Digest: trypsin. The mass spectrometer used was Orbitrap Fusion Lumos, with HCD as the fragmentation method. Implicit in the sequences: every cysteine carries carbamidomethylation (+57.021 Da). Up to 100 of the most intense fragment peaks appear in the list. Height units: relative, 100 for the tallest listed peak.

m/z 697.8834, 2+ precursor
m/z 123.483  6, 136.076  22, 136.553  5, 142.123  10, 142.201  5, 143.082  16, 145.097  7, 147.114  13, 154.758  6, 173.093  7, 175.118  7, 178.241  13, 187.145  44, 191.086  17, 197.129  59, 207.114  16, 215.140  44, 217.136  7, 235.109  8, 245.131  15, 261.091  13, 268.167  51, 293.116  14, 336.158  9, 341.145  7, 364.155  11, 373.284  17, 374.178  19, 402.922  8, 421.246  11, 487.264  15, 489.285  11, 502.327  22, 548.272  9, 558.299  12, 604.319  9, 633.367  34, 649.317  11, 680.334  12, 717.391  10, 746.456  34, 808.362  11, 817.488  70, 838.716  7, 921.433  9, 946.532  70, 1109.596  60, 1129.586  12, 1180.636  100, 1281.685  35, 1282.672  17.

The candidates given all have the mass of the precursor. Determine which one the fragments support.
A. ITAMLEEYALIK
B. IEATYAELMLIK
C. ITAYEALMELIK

Choice C, ITAYEALMELIK. Tally of matched b and y ions: 6 for A, 6 for B and 12 for C.

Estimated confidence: firm
Ion assignments: 136.08 imm Y, 145.10 int TA-CO, 147.11 y1, 173.09 int TA, 187.15 a2, 197.13 b2-H2O, 207.11 int AY-CO, 215.14 b2, 235.11 int AY, 261.09 int ME, 268.17 b3-H2O, 293.12 int YE, 336.16 int TAY, 364.16 int AYE, 373.28 y3, 374.18 int LME, 487.26 int LMEL, 502.33 y4, 633.37 y5, 649.32 b6, 746.46 y6, 817.49 y7, 946.53 y8, 1109.60 y9, 1180.64 y10, 1281.69 y11